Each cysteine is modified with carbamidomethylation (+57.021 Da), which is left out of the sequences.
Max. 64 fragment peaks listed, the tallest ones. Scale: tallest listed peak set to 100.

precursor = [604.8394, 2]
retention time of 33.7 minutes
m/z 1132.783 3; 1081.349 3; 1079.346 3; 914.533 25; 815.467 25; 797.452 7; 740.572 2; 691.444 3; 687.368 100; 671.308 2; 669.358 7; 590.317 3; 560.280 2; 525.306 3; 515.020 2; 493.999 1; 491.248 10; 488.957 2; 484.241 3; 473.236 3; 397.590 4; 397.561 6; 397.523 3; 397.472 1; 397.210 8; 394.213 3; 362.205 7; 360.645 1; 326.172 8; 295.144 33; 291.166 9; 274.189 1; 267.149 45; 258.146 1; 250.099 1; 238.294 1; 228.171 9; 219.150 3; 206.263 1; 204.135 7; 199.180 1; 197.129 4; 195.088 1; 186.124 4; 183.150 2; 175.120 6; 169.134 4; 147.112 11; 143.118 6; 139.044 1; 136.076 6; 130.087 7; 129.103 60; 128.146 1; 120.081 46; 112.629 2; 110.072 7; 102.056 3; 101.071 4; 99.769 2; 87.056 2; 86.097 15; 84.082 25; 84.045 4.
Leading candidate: FFVKPVEASGK
Match confidence: secure, 99%
Chemical formula: C58H89N13O15
Precursor error: +3.4 ppm
Bond coverage: 9 of 10
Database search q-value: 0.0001
Organism: Schistosoma mansoni
Measured neutral mass: 1207.664 Da
Order taken from the database: none
Peak labels: 147.112 (y1 +K); 204.135 (y2 +G); 291.166 (y3 +S); 362.205 (y4 +A); 491.248 (y5 +E); 590.317 (y6 +V); 687.368 (y7 +P); 815.467 (y8 +K); 914.533 (y9 +V); 295.144 (b2 +FF); 394.213 (b3 +V); 129.103 (y1-18); 130.087 (y1-17); 186.124 (y2-18); 473.236 (y5-18); 669.358 (y7-18); 797.452 (y8-18); 267.149 (a2); 169.134 (PV-28 internal); 197.129 (PV internal); 228.171 (VK internal); 326.172 (PVE internal); 397.210 (PVEA internal); 484.241 (PVEAS internal); 84.045 (immonium E-18); 84.082 (immonium K-17); 102.056 (immonium E); 120.081 (immonium F)

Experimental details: Material from Schistosoma mansoni was analysed. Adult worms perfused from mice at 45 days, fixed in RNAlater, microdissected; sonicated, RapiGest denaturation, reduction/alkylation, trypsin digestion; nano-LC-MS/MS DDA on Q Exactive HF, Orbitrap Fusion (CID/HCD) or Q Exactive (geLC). Protein cleavage by trypsin.